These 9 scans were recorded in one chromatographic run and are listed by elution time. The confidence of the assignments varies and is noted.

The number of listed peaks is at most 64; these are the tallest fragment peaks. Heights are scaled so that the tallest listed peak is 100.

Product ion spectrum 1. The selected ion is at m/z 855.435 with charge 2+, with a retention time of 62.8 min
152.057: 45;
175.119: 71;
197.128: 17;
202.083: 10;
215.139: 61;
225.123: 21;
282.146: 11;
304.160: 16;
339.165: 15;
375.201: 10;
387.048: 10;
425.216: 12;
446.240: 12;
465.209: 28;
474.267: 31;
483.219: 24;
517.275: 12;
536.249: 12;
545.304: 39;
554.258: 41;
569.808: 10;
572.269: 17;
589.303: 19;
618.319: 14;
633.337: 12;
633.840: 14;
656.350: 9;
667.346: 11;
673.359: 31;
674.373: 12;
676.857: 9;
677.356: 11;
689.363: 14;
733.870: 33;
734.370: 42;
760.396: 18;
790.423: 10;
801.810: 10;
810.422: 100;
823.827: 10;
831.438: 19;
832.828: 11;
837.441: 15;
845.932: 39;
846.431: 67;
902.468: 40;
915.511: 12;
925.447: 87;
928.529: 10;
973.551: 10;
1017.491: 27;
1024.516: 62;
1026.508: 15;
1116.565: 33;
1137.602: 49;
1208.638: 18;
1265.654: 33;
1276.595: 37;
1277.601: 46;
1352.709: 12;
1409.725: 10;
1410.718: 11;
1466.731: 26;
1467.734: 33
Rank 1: ELGGSGALVDHQAGLER isolated at M+1
Assignment confidence: 0.99
Not ruled out: none in contention
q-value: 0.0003
Order not shown by the fragments: G14-L15
Peak labels: [(175.12, "y1"), (202.08, "internal-GGS"), (215.14, "a2"), (225.12, "b2-H2O"), (282.15, "b3-H2O"), (304.16, "y2"), (339.17, "b4-H2O"), (474.27, "y4"), (483.22, "b6-H2O"), (545.30, "y5"), (554.26, "b7-H2O"), (572.27, "b7"), (633.34, "y12²⁺"), (633.84, "y12²⁺+i"), (667.35, "b8-H2O"), (673.36, "y6"), (676.86, "y13²⁺"), (677.36, "y13²⁺+i"), (733.87, "y15²⁺"), (734.37, "y15²⁺+i"), (790.42, "y16²⁺"), (810.42, "y7"), (845.93, "precursor-H2O²⁺"), (846.43, "precursor-NH3²⁺"), (925.45, "y8"), (1024.52, "y9"), (1137.60, "y10"), (1208.64, "y11"), (1265.65, "y12"), (1409.73, "y14"), (1410.72, "y14+i"), (1466.73, "y15"), (1467.73, "y15+i")]

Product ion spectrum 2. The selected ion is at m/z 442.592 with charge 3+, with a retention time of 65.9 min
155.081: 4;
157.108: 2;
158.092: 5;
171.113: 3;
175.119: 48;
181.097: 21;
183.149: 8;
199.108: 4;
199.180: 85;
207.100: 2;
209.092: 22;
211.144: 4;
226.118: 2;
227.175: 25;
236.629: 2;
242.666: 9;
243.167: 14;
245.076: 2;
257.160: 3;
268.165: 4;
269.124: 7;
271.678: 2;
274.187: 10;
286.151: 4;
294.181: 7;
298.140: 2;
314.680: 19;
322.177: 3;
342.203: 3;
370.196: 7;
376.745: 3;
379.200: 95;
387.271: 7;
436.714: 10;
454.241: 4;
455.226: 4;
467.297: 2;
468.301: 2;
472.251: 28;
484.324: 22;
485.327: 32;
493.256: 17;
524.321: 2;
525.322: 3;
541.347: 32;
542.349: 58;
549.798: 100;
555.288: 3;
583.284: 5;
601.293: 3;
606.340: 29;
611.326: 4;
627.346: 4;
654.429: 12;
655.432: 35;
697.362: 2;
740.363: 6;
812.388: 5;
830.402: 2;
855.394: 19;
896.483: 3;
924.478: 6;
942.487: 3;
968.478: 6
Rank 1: IILIDERPAER isolated at M+1
Assignment confidence: 0.99
Not ruled out: none in contention
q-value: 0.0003
Order not shown by the fragments: P8-E10
Peak labels: [(157.11, "y1-H2O"), (158.09, "y1-NH3"), (175.12, "y1"), (199.18, "a2"), (227.18, "b2"), (236.63, "y4²⁺"), (245.08, "internal-DE"), (286.15, "y2-H2O"), (298.14, "internal-PAE"), (314.68, "y5²⁺"), (342.20, "internal-LID"), (370.20, "y6-H2O²⁺"), (379.20, "y6²⁺"), (436.71, "y7²⁺"), (454.24, "y4-H2O"), (455.23, "y4-NH3"), (472.25, "y4"), (493.26, "y8²⁺"), (549.80, "y9²⁺"), (606.34, "y10²⁺"), (611.33, "y5-NH3"), (740.36, "y6-NH3"), (855.39, "y7-NH3"), (968.48, "y8-NH3")]

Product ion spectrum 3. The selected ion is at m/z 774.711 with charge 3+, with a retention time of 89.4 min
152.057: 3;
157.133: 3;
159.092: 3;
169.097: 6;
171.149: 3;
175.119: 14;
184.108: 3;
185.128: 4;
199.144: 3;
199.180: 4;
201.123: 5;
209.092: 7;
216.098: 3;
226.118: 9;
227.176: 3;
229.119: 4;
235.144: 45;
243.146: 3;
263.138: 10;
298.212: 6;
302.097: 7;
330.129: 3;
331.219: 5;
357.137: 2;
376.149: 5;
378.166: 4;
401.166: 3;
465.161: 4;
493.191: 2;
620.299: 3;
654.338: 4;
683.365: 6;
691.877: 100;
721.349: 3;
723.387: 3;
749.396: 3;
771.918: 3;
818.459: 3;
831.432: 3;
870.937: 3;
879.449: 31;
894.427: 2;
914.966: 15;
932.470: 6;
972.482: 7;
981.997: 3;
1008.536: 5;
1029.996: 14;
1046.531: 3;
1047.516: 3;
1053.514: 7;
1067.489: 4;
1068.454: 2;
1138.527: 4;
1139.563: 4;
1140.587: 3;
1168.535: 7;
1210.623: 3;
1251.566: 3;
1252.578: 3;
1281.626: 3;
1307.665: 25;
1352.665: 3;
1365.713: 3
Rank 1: YVDDAPYDPQQSIQQLERR isolated at M+1
Assignment confidence: 0.90
Not ruled out: none in contention
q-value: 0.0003
Order not shown by the fragments: Y1-V2, P6-Y7, P9-E17
Peak labels: [(169.10, "internal-AP"), (175.12, "y1"), (201.12, "internal-SI"), (216.10, "internal-QS"), (226.12, "internal-PQ"), (235.14, "a2"), (263.14, "b2"), (302.10, "internal-DDA"), (330.13, "internal-VDD"), (331.22, "y2"), (376.15, "internal-PYD"), (378.17, "b3"), (401.17, "internal-VDDA"), (493.19, "b4"), (683.37, "y11-NH3²⁺"), (691.88, "y11²⁺"), (749.40, "y12²⁺"), (870.94, "y14-NH3²⁺"), (879.45, "y14²⁺"), (914.97, "y15²⁺"), (972.48, "y16²⁺"), (1030.00, "y17²⁺"), (1365.71, "y11-NH3")]

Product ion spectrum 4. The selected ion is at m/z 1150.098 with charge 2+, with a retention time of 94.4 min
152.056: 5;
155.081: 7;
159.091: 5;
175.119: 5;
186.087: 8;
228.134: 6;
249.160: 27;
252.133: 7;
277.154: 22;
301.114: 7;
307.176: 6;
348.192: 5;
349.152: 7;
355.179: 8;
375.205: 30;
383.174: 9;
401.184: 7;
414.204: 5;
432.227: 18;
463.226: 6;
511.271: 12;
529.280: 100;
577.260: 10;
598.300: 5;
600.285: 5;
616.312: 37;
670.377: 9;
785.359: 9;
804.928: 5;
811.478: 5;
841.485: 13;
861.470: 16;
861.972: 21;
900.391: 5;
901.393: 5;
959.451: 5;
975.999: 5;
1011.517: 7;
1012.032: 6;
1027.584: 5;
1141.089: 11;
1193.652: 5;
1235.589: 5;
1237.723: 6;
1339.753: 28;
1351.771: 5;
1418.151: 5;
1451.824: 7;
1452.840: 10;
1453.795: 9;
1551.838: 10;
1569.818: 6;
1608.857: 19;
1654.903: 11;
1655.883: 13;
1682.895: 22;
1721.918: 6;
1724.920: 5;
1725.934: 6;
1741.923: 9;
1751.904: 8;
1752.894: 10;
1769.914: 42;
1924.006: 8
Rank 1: YLANDLGPDGIRVNAISPGPMK isolated at M+1
Assignment confidence: 0.99
Not ruled out: none in contention
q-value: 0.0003
Order not shown by the fragments: Y1-L2, N4-D5, P8-D9, G10-A15, P20-K22
Peak labels: [(155.08, "internal-GP"), (186.09, "internal-AN"), (249.16, "a2"), (252.13, "internal-PGP"), (277.15, "b2"), (301.11, "internal-AND"), (348.19, "b3"), (375.21, "y3"), (383.17, "internal-PGPM"), (432.23, "y4"), (529.28, "y5"), (577.26, "b5"), (598.30, "y6-H2O"), (616.31, "y6"), (670.38, "y13²⁺"), (804.93, "y16²⁺"), (861.47, "y17²⁺"), (861.97, "y17²⁺+i"), (959.45, "b9"), (976.00, "y19²⁺"), (1011.52, "y20²⁺"), (1141.09, "precursor-NH3²⁺"), (1339.75, "y13"), (1551.84, "y15"), (1569.82, "b15"), (1608.86, "y16"), (1682.90, "b16"), (1721.92, "y17"), (1741.92, "a17"), (1751.90, "b17-H2O"), (1752.89, "b17-NH3"), (1769.91, "b17"), (1924.01, "b19")]

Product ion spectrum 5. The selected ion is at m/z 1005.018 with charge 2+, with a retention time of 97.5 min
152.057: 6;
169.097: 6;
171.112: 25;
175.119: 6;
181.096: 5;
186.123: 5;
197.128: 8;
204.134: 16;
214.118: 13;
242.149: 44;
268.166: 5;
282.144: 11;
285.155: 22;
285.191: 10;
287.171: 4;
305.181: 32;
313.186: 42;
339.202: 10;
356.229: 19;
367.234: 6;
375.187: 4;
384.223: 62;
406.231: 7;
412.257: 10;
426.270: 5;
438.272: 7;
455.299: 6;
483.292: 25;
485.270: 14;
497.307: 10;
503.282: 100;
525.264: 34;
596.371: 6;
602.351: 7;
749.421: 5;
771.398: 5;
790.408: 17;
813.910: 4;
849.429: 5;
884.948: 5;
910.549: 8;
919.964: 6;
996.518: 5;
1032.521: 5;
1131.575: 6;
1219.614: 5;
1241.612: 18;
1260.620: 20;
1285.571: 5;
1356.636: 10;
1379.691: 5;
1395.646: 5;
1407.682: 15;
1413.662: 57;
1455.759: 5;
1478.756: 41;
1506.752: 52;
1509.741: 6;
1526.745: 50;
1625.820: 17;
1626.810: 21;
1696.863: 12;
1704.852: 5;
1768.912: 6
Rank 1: unknown

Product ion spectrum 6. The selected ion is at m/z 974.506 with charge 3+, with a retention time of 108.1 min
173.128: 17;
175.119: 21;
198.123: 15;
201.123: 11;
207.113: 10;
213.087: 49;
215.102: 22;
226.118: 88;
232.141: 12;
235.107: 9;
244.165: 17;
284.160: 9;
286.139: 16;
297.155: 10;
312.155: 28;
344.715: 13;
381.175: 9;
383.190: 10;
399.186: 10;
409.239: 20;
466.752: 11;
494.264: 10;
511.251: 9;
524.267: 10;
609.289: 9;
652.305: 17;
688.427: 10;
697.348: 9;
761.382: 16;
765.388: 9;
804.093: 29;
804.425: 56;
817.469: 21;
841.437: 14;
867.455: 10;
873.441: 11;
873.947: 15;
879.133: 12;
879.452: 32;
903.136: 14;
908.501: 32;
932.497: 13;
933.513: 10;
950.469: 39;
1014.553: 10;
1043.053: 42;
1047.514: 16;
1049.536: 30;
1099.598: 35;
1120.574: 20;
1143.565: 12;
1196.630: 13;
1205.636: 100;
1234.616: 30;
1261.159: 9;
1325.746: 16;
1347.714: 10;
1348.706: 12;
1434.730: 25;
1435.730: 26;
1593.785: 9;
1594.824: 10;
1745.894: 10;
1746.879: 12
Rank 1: VDAPQPDIGPDKSLLLVDDDEPFLRR isolated at M+1
Assignment confidence: 0.99
Not ruled out: none in contention
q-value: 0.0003
Order not shown by the fragments: V1-D2, P6-D7, P10-D11, K12-D18, P22-R25
Peak labels: [(175.12, "y1"), (215.10, "b2"), (286.14, "b3"), (297.16, "internal-APQ"), (344.72, "y5²⁺"), (383.19, "b4"), (409.24, "y6²⁺"), (466.75, "y7²⁺"), (511.25, "b5"), (524.27, "y8²⁺"), (652.31, "b13-NH3²⁺"), (688.43, "y5"), (765.39, "b15-NH3²⁺"), (817.47, "y6"), (879.13, "y23³⁺"), (908.50, "y15²⁺"), (932.50, "y7"), (1014.55, "y17²⁺"), (1043.05, "y18²⁺"), (1047.51, "y8"), (1099.60, "y19²⁺"), (1196.63, "y21-H2O²⁺"), (1205.64, "y21²⁺"), (1261.16, "y22-NH3²⁺")]

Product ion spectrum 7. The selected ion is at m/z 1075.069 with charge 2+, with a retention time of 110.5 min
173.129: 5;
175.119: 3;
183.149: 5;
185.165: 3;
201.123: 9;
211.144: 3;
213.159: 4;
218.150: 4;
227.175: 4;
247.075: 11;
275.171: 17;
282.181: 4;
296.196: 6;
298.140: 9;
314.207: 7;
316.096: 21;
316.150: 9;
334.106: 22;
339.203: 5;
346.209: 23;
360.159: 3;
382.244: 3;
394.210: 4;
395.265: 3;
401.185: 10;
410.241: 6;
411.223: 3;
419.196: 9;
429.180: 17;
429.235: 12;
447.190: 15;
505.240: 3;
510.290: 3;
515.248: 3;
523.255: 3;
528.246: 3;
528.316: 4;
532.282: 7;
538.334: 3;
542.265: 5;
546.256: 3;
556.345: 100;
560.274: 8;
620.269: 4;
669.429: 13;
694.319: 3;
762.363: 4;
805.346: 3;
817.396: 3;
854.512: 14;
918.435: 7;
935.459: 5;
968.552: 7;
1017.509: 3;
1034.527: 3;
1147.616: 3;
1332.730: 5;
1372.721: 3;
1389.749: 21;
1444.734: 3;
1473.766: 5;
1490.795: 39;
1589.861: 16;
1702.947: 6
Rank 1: MDSILVTGN[-17.0265]GPLNGQIPIAGAK
Assignment confidence: 0.70
Not ruled out: none in contention
Peak labels: [(183.15, "internal-PL-CO"), (185.17, "internal-LV-CO"), (201.12, "y2-NH3"), (211.14, "internal-PL"), (213.16, "internal-LV"), (218.15, "y2"), (227.18, "internal-IL"), (247.08, "b2"), (275.17, "y3"), (282.18, "internal-PIA"), (296.20, "internal-SIL-H2O"), (298.14, "internal-DSI-H2O"), (314.21, "internal-SIL"), (316.10, "b3-H2O"), (316.15, "internal-DSI"), (334.11, "b3"), (339.20, "internal-QIP"), (346.21, "y4"), (395.27, "internal-IPIA"), (410.24, "internal-PIAGA"), (419.20, "a4"), (429.18, "b4-H2O"), (429.24, "internal-DSIL"), (447.19, "b4"), (532.28, "a5"), (542.27, "b5-H2O"), (556.35, "y6"), (560.27, "b5"), (669.43, "y7"), (854.51, "y9"), (968.55, "y10"), (1332.73, "y14"), (1372.72, "y15-NH3"), (1389.75, "y15"), (1473.77, "y16-NH3"), (1490.80, "y16"), (1589.86, "y17"), (1702.95, "y18")]

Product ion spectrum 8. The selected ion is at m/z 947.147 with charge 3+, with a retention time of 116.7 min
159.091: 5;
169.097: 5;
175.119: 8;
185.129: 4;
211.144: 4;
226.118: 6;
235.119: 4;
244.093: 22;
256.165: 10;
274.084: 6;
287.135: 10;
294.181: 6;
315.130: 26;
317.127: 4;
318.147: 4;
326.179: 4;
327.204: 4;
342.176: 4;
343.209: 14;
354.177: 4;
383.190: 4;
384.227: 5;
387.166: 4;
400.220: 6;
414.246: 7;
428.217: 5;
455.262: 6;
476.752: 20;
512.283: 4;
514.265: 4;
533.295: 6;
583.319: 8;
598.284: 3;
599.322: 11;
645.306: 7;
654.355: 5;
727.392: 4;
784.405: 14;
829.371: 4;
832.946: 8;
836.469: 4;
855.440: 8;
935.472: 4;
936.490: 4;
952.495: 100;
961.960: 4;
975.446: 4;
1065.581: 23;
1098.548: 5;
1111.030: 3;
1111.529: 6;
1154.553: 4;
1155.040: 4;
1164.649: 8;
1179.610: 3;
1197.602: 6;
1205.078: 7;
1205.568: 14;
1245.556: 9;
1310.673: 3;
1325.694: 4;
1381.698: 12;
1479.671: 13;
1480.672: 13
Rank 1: AALAGAGAATVDEVLM[+15.9949]GC[+57.0215]VLPAGQGQAPAR isolated at M+1
Assignment confidence: 0.99
Not ruled out: none in contention
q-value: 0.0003
Order not shown by the fragments: A1-L3, T10-D12, L15-M16, G17-C18, G25-Q26, P28-A29
Peak labels: [(169.10, "internal-PA"), (175.12, "y1"), (185.13, "internal-AL"), (211.14, "internal-LP"), (226.12, "internal-PAG"), (256.17, "b3"), (317.13, "internal-GC[+57.0215]V"), (318.15, "internal-LM[+15.9949]G"), (326.18, "y3-NH3"), (327.20, "b4"), (343.21, "y3"), (354.18, "internal-PAGQ"), (384.23, "b5"), (414.25, "y4"), (455.26, "b6"), (476.75, "y10²⁺"), (512.28, "b7"), (533.30, "y11²⁺"), (583.32, "b8"), (599.32, "y6"), (654.36, "b9"), (727.39, "y7"), (784.41, "y8"), (836.47, "b11-H2O"), (855.44, "y9"), (935.47, "y18²⁺"), (952.50, "y10"), (1065.58, "y11"), (1098.55, "b13"), (1164.65, "y12"), (1179.61, "b14-H2O"), (1197.60, "b14"), (1381.70, "y14")]

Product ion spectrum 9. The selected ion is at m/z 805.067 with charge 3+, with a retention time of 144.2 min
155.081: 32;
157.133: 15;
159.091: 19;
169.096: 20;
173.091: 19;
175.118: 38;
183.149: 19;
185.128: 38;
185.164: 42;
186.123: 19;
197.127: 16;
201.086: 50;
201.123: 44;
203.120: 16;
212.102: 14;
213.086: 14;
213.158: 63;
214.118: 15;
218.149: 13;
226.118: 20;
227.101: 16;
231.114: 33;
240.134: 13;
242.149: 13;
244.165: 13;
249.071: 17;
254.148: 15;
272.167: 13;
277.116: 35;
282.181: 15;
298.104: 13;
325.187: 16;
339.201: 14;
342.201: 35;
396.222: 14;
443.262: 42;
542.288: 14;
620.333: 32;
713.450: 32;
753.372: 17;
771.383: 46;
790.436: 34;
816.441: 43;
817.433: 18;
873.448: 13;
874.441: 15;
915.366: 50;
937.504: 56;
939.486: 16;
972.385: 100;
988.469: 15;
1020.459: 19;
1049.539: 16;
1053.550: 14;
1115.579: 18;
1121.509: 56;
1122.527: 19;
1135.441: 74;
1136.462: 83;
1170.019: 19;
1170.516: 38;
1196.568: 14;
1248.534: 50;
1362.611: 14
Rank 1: LAEEVGTAPALILYGPLAEFSDD and a sodium ion in place of a proton (+21.982 Da), position not fixed by the fragments
Assignment confidence: 0.40
Not ruled out: none in contention
Peak labels: [(157.13, "a2"), (185.13, "b2"), (240.13, "internal-APA"), (249.07, "y2"), (282.18, "internal-PAL"), (339.20, "internal-GPLA"), (753.37, "b8-H2O"), (771.38, "b8"), (915.37, "y8"), (939.49, "b10"), (972.39, "y9"), (1135.44, "y10"), (1248.53, "y11")]

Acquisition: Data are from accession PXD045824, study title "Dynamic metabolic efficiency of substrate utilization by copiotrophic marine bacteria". The study's record names Alteromonas macleodii and Ruegeria pomeroyi DSS-3. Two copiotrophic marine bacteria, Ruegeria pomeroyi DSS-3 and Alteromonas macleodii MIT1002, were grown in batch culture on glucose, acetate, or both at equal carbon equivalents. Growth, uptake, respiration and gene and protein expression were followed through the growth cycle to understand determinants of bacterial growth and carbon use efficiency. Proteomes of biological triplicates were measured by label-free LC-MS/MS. Conditions of this sample: strain: DSS-3; material: cells; medium: glucose + acetate. Proteins were digested with trypsin. What were the spectra measured on? Orbitrap Fusion.